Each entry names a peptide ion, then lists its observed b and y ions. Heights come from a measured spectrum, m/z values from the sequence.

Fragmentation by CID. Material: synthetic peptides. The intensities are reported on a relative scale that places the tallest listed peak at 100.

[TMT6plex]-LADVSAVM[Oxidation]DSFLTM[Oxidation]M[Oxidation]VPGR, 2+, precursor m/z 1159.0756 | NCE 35
<peak mz="529.32" i="100"/> <b3>;
<peak mz="628.39" i="33"/> <b4>;
<peak mz="715.42" i="33"/> <b5>;
<peak mz="786.46" i="33"/> <b6>;
<peak mz="885.52" i="50"/> <b7>;
<peak mz="1032.56" i="17"/> <b8>;
<peak mz="1083.53" i="50"/> <y9>;
<peak mz="1147.59" i="50"/> <b9>;
<peak mz="1170.56" i="67"/> <y10>;
<peak mz="1285.59" i="17"/> <y11>;
<peak mz="1381.69" i="17"/> <b11>;
<peak mz="1432.63" i="33"/> <y12>;
<peak mz="1494.77" i="33"/> <b12>;
<peak mz="1602.73" i="17"/> <y14>;
<peak mz="1689.76" i="33"/> <y15>;
<peak mz="1788.83" i="50"/> <y16>;
<peak mz="1988.96" i="33"/> <b16>

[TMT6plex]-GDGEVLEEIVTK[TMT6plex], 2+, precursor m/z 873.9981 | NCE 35
<peak mz="287.19" i="4"/> <b1>;
<peak mz="376.28" i="100"/> <y1>;
<peak mz="402.22" i="78"/> <b2>;
<peak mz="459.24" i="10"/> <b3>;
<peak mz="474.28" i="6"/> <y6^2>;
<peak mz="477.32" i="70"/> <y2>;
<peak mz="530.83" i="2"/> <y7^2>;
<peak mz="576.39" i="64"/> <y3>;
<peak mz="588.28" i="78"/> <b4>;
<peak mz="644.88" i="4"/> <y9^2>;
<peak mz="673.39" i="4"/> <y10^2>;
<peak mz="687.35" i="64"/> <b5>;
<peak mz="689.48" i="52"/> <y4>;
<peak mz="730.91" i="6"/> <y11^2>;
<peak mz="800.44" i="66"/> <b6>;
<peak mz="818.52" i="66"/> <y5>;
<peak mz="929.48" i="86"/> <b7>;
<peak mz="947.56" i="40"/> <y6>;
<peak mz="1058.52" i="76"/> <b8>;
<peak mz="1060.65" i="62"/> <y7>;
<peak mz="1159.71" i="42"/> <y8>;
<peak mz="1171.60" i="60"/> <b9>;
<peak mz="1270.67" i="46"/> <b10>;
<peak mz="1288.76" i="8"/> <y9>;
<peak mz="1345.78" i="76"/> <y10>;
<peak mz="1371.72" i="50"/> <b11>;
<peak mz="1460.80" i="8"/> <y11>

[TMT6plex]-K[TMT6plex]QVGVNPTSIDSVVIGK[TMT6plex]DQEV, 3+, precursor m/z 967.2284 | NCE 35
<peak mz="358.25" i="1"/> <b2^2>;
<peak mz="407.78" i="1"/> <b3^2>;
<peak mz="436.29" i="2"/> <b4^2>;
<peak mz="485.83" i="3"/> <b5^2>;
<peak mz="509.29" i="4"/> <y7^2>;
<peak mz="542.85" i="17"/> <b6^2>;
<peak mz="558.83" i="3"/> <y8^2>;
<peak mz="587.43" i="8"/> <b1>;
<peak mz="591.37" i="4"/> <b7^2>;
<peak mz="608.36" i="1"/> <y9^2>;
<peak mz="641.90" i="15"/> <b8^2>;
<peak mz="651.88" i="2"/> <y10^2>;
<peak mz="685.41" i="30"/> <b9^2>;
<peak mz="709.39" i="2"/> <y11^2>;
<peak mz="715.49" i="3"/> <b2>;
<peak mz="741.96" i="8"/> <b10^2>;
<peak mz="765.93" i="2"/> <y12^2>;
<peak mz="799.47" i="60"/> <b11^2>;
<peak mz="809.45" i="3"/> <y13^2>;
<peak mz="814.56" i="8"/> <b3>;
<peak mz="842.99" i="63"/> <b12^2>;
<peak mz="847.47" i="23"/> <y5>;
<peak mz="859.97" i="5"/> <y14^2>;
<peak mz="871.58" i="8"/> <b4>;
<peak mz="892.52" i="85"/> <b13^2>;
<peak mz="904.49" i="100"/> <y6>;
<peak mz="908.50" i="35"/> <y15^2>;
<peak mz="942.05" i="70"/> <b14^2>;
<peak mz="970.64" i="7"/> <b5>;
<peak mz="998.60" i="99"/> <b15^2>;
<peak mz="1015.05" i="2"/> <y17^2>;
<peak mz="1017.58" i="54"/> <y7>;
<peak mz="1027.11" i="27"/> <b16^2>;
<peak mz="1043.57" i="3"/> <y18^2>;
<peak mz="1084.69" i="21"/> <b6>;
<peak mz="1093.10" i="2"/> <y19^2>;
<peak mz="1116.65" i="50"/> <y8>;
<peak mz="1205.74" i="8"/> <b17^2>;
<peak mz="1215.71" i="18"/> <y9>;
<peak mz="1263.25" i="6"/> <b18^2>;
<peak mz="1282.79" i="3"/> <b8>;
<peak mz="1302.75" i="18"/> <y10>;
<peak mz="1327.28" i="3"/> <b19^2>;
<peak mz="1369.82" i="3"/> <b9>;
<peak mz="1417.77" i="14"/> <y11>;
<peak mz="1482.90" i="2"/> <b10>;
<peak mz="1530.86" i="4"/> <y12>;
<peak mz="1597.93" i="2"/> <b11>;
<peak mz="1617.89" i="3"/> <y13>;
<peak mz="1684.96" i="1"/> <b12>;
<peak mz="1784.03" i="2"/> <b13>;
<peak mz="1815.99" i="2"/> <y15>;
<peak mz="1883.10" i="2"/> <b14>

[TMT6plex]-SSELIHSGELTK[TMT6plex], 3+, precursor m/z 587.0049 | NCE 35
<peak mz="376.28" i="39"/> <y1>;
<peak mz="404.23" i="1"/> <b2>;
<peak mz="432.26" i="1"/> <y6^2>;
<peak mz="448.76" i="59"/> <b6^2>;
<peak mz="477.32" i="79"/> <y2>;
<peak mz="492.27" i="72"/> <b7^2>;
<peak mz="500.78" i="43"/> <y7^2>;
<peak mz="520.78" i="12"/> <b8^2>;
<peak mz="533.28" i="14"/> <b3>;
<peak mz="557.33" i="5"/> <y8^2>;
<peak mz="590.41" i="7"/> <y3>;
<peak mz="613.87" i="9"/> <y9^2>;
<peak mz="641.85" i="61"/> <b10^2>;
<peak mz="646.36" i="31"/> <b4>;
<peak mz="678.39" i="2"/> <y10^2>;
<peak mz="692.37" i="11"/> <b11^2>;
<peak mz="719.45" i="14"/> <y4>;
<peak mz="721.91" i="3"/> <y11^2>;
<peak mz="759.45" i="100"/> <b5>;
<peak mz="776.47" i="48"/> <y5>;
<peak mz="863.50" i="60"/> <y6>;
<peak mz="896.50" i="7"/> <b6>;
<peak mz="983.54" i="1"/> <b7>;
<peak mz="1000.56" i="3"/> <y7>

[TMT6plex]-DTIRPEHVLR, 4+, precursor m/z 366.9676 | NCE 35
<peak mz="175.12" i="11"/> <y1>;
<peak mz="194.14" i="8"/> <y3^2>;
<peak mz="262.67" i="10"/> <y4^2>;
<peak mz="288.20" i="56"/> <y2>;
<peak mz="302.85" i="2"/> <y7^3>;
<peak mz="327.19" i="1"/> <y5^2>;
<peak mz="340.54" i="3"/> <y8^3>;
<peak mz="345.20" i="37"/> <b1>;
<peak mz="358.22" i="18"/> <b4^2>;
<peak mz="374.22" i="18"/> <y9^3>;
<peak mz="375.72" i="4"/> <y6^2>;
<peak mz="387.27" i="50"/> <y3>;
<peak mz="393.22" i="3"/> <b8^3>;
<peak mz="406.75" i="8"/> <b5^2>;
<peak mz="430.92" i="3"/> <b9^3>;
<peak mz="446.24" i="7"/> <b2>;
<peak mz="453.77" i="7"/> <y7^2>;
<peak mz="471.27" i="100"/> <b6^2>;
<peak mz="510.31" i="3"/> <y8^2>;
<peak mz="524.33" i="3"/> <y4>;
<peak mz="539.80" i="66"/> <b7^2>;
<peak mz="559.33" i="1"/> <b3>;
<peak mz="560.83" i="2"/> <y9^2>;
<peak mz="589.33" i="1"/> <b8^2>

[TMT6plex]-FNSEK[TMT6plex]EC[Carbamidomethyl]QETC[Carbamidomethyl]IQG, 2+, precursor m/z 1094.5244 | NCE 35
<peak mz="377.24" i="2"/> <b1>;
<peak mz="491.28" i="3"/> <b2>;
<peak mz="578.26" i="2"/> <y5>;
<peak mz="677.35" i="3"/> <b7^2>;
<peak mz="707.30" i="7"/> <y6>;
<peak mz="741.35" i="7"/> <y10^2>;
<peak mz="805.87" i="32"/> <y11^2>;
<peak mz="856.42" i="16"/> <b10^2>;
<peak mz="936.44" i="76"/> <b11^2>;
<peak mz="992.98" i="65"/> <b12^2>;
<peak mz="995.39" i="2"/> <y8>;
<peak mz="1057.01" i="100"/> <b13^2>;
<peak mz="1064.61" i="6"/> <b5>;
<peak mz="1193.66" i="10"/> <b6>;
<peak mz="1353.69" i="2"/> <b7>;
<peak mz="1481.69" i="9"/> <y10>;
<peak mz="1610.74" i="6"/> <y11>;
<peak mz="1697.77" i="2"/> <y12>;
<peak mz="1711.84" i="3"/> <b10>;
<peak mz="1811.81" i="2"/> <y13>

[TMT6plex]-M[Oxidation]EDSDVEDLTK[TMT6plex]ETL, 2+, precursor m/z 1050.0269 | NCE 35
<peak mz="506.25" i="7"/> <b2>;
<peak mz="621.28" i="31"/> <b3>;
<peak mz="719.45" i="14"/> <y4>;
<peak mz="820.50" i="24"/> <y5>;
<peak mz="823.33" i="28"/> <b5>;
<peak mz="861.93" i="3"/> <y13^2>;
<peak mz="869.43" i="28"/> <b11^2>;
<peak mz="922.40" i="10"/> <b6>;
<peak mz="933.58" i="100"/> <y6>;
<peak mz="984.48" i="97"/> <b13^2>;
<peak mz="1166.47" i="34"/> <b8>;
<peak mz="1177.65" i="17"/> <y8>;
<peak mz="1276.72" i="48"/> <y9>;
<peak mz="1279.56" i="7"/> <b9>;
<peak mz="1380.60" i="3"/> <b10>;
<peak mz="1391.75" i="10"/> <y10>;
<peak mz="1478.78" i="66"/> <y11>;
<peak mz="1593.81" i="7"/> <y12>;
<peak mz="1722.85" i="7"/> <y13>

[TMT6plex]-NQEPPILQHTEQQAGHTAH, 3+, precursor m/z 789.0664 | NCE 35
<peak mz="227.11" i="3"/> <y2>;
<peak mz="328.16" i="19"/> <y3>;
<peak mz="344.21" i="5"/> <b1>;
<peak mz="361.17" i="3"/> <y7^2>;
<peak mz="465.22" i="11"/> <y4>;
<peak mz="472.27" i="16"/> <b2>;
<peak mz="489.72" i="3"/> <y9^2>;
<peak mz="522.24" i="30"/> <y5>;
<peak mz="540.25" i="8"/> <y10^2>;
<peak mz="593.28" i="30"/> <y6>;
<peak mz="601.31" i="100"/> <b3>;
<peak mz="608.78" i="41"/> <y11^2>;
<peak mz="643.86" i="49"/> <b9^2>;
<peak mz="672.81" i="22"/> <y12^2>;
<peak mz="694.38" i="54"/> <b10^2>;
<peak mz="698.37" i="49"/> <b4>;
<peak mz="721.34" i="32"/> <y7>;
<peak mz="729.35" i="46"/> <y13^2>;
<peak mz="758.90" i="70"/> <b11^2>;
<peak mz="795.42" i="5"/> <b5>;
<peak mz="822.93" i="38"/> <b12^2>;
<peak mz="834.42" i="8"/> <y15^2>;
<peak mz="849.40" i="16"/> <y8>;
<peak mz="882.94" i="76"/> <y16^2>;
<peak mz="886.96" i="43"/> <b13^2>;
<peak mz="908.50" i="51"/> <b6>;
<peak mz="922.48" i="73"/> <b14^2>;
<peak mz="947.46" i="8"/> <y17^2>;
<peak mz="950.99" i="19"/> <b15^2>;
<peak mz="978.44" i="24"/> <y9>;
<peak mz="1011.49" i="8"/> <y18^2>;
<peak mz="1019.52" i="35"/> <b16^2>;
<peak mz="1021.59" i="30"/> <b7>;
<peak mz="1070.04" i="24"/> <b17^2>;
<peak mz="1079.49" i="38"/> <y10>;
<peak mz="1105.56" i="70"/> <b18^2>;
<peak mz="1149.65" i="62"/> <b8>;
<peak mz="1216.55" i="35"/> <y11>;
<peak mz="1286.71" i="5"/> <b9>;
<peak mz="1344.60" i="8"/> <y12>;
<peak mz="1387.75" i="3"/> <b10>

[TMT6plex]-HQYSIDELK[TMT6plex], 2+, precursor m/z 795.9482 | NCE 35
<peak mz="367.23" i="28"/> <b1>;
<peak mz="376.28" i="31"/> <y1>;
<peak mz="467.28" i="6"/> <y6^2>;
<peak mz="487.25" i="2"/> <b6^2>;
<peak mz="489.36" i="34"/> <y2>;
<peak mz="495.29" i="33"/> <b2>;
<peak mz="608.31" i="1"/> <b8^2>;
<peak mz="612.84" i="2"/> <y8^2>;
<peak mz="618.40" i="93"/> <y3>;
<peak mz="658.35" i="26"/> <b3>;
<peak mz="733.43" i="29"/> <y4>;
<peak mz="745.38" i="17"/> <b4>;
<peak mz="846.51" i="15"/> <y5>;
<peak mz="858.47" i="13"/> <b5>;
<peak mz="933.55" i="39"/> <y6>;
<peak mz="973.49" i="100"/> <b6>;
<peak mz="1096.61" i="46"/> <y7>;
<peak mz="1102.54" i="26"/> <b7>;
<peak mz="1215.62" i="16"/> <b8>;
<peak mz="1224.67" i="21"/> <y8>

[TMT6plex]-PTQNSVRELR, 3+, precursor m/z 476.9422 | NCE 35
<peak mz="175.12" i="9"/> <y1>;
<peak mz="288.20" i="53"/> <y2>;
<peak mz="327.22" i="2"/> <b1>;
<peak mz="380.23" i="3"/> <y6^2>;
<peak mz="417.25" i="5"/> <y3>;
<peak mz="428.27" i="7"/> <b2>;
<peak mz="437.25" i="2"/> <y7^2>;
<peak mz="501.28" i="2"/> <y8^2>;
<peak mz="506.79" i="15"/> <b7^2>;
<peak mz="551.80" i="2"/> <y9^2>;
<peak mz="556.33" i="21"/> <b3>;
<peak mz="571.31" i="100"/> <b8^2>;
<peak mz="573.35" i="3"/> <y4>;
<peak mz="627.85" i="14"/> <b9^2>;
<peak mz="670.37" i="5"/> <b4>;
<peak mz="672.42" i="1"/> <y5>;
<peak mz="757.40" i="6"/> <b5>;
<peak mz="856.47" i="4"/> <b6>

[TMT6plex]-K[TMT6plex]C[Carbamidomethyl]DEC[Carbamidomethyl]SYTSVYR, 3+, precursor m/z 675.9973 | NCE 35
<peak mz="294.22" i="3"/> <b1^2>;
<peak mz="338.18" i="4"/> <y2>;
<peak mz="374.23" i="6"/> <b2^2>;
<peak mz="431.75" i="100"/> <b3^2>;
<peak mz="496.27" i="18"/> <b4^2>;
<peak mz="524.28" i="4"/> <y4>;
<peak mz="576.28" i="12"/> <b5^2>;
<peak mz="587.43" i="3"/> <b1>;
<peak mz="619.80" i="16"/> <b6^2>;
<peak mz="625.33" i="10"/> <y5>;
<peak mz="701.33" i="18"/> <b7^2>;
<peak mz="751.85" i="19"/> <b8^2>;
<peak mz="788.39" i="12"/> <y6>;
<peak mz="795.37" i="15"/> <b9^2>;
<peak mz="844.90" i="9"/> <b10^2>;
<peak mz="862.49" i="6"/> <b3>;
<peak mz="875.43" i="10"/> <y7>;
<peak mz="926.44" i="37"/> <b11^2>;
<peak mz="991.53" i="1"/> <b4>;
<peak mz="1035.46" i="10"/> <y8>;
<peak mz="1164.50" i="29"/> <y9>;
<peak mz="1439.56" i="1"/> <y11>

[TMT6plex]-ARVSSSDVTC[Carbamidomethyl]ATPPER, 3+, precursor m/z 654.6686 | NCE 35
<peak mz="229.16" i="2"/> <b2^2>;
<peak mz="249.64" i="2"/> <y4^2>;
<peak mz="300.16" i="1"/> <y5^2>;
<peak mz="301.21" i="1"/> <b1>;
<peak mz="322.21" i="1"/> <b4^2>;
<peak mz="365.72" i="1"/> <b5^2>;
<peak mz="401.21" i="6"/> <y3>;
<peak mz="409.24" i="2"/> <b6^2>;
<peak mz="415.69" i="2"/> <y7^2>;
<peak mz="466.75" i="100"/> <b7^2>;
<peak mz="498.27" i="42"/> <y4>;
<peak mz="515.75" i="2"/> <y9^2>;
<peak mz="516.29" i="15"/> <b8^2>;
<peak mz="556.38" i="2"/> <b3>;
<peak mz="566.81" i="20"/> <b9^2>;
<peak mz="573.27" i="2"/> <y10^2>;
<peak mz="599.31" i="23"/> <y5>;
<peak mz="616.78" i="3"/> <y11^2>;
<peak mz="643.41" i="3"/> <b4>;
<peak mz="646.83" i="4"/> <b10^2>;
<peak mz="670.35" i="19"/> <y6>;
<peak mz="682.35" i="27"/> <b11^2>;
<peak mz="703.81" i="1"/> <y13^2>;
<peak mz="730.44" i="1"/> <b5>;
<peak mz="732.87" i="33"/> <b12^2>;
<peak mz="781.40" i="1"/> <b13^2>;
<peak mz="817.47" i="2"/> <b6>;
<peak mz="830.38" i="21"/> <y7>;
<peak mz="831.40" i="9"/> <y15^2>;
<peak mz="894.44" i="12"/> <b15^2>;
<peak mz="931.43" i="16"/> <y8>;
<peak mz="932.50" i="17"/> <b7>;
<peak mz="1030.50" i="28"/> <y9>;
<peak mz="1031.57" i="19"/> <b8>;
<peak mz="1132.62" i="4"/> <b9>;
<peak mz="1464.73" i="2"/> <b12>

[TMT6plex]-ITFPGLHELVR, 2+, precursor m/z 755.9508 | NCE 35
<peak mz="327.19" i="1"/> <y5^2>;
<peak mz="343.25" i="45"/> <b1>;
<peak mz="387.27" i="26"/> <y3>;
<peak mz="412.24" i="2"/> <y7^2>;
<peak mz="444.30" i="28"/> <b2>;
<peak mz="460.77" i="5"/> <y8^2>;
<peak mz="498.30" i="14"/> <b7^2>;
<peak mz="516.31" i="6"/> <y4>;
<peak mz="534.30" i="4"/> <y9^2>;
<peak mz="562.82" i="89"/> <b8^2>;
<peak mz="591.37" i="62"/> <b3>;
<peak mz="619.36" i="80"/> <b9^2>;
<peak mz="653.37" i="10"/> <y5>;
<peak mz="668.89" i="17"/> <b10^2>;
<peak mz="688.42" i="2"/> <b4>;
<peak mz="745.44" i="9"/> <b5>;
<peak mz="766.46" i="6"/> <y6>;
<peak mz="823.48" i="10"/> <y7>;
<peak mz="858.53" i="19"/> <b6>;
<peak mz="920.53" i="92"/> <y8>;
<peak mz="995.59" i="10"/> <b7>;
<peak mz="1067.60" i="38"/> <y9>;
<peak mz="1124.63" i="19"/> <b8>;
<peak mz="1168.65" i="100"/> <y10>;
<peak mz="1237.71" i="9"/> <b9>;
<peak mz="1336.78" i="34"/> <b10>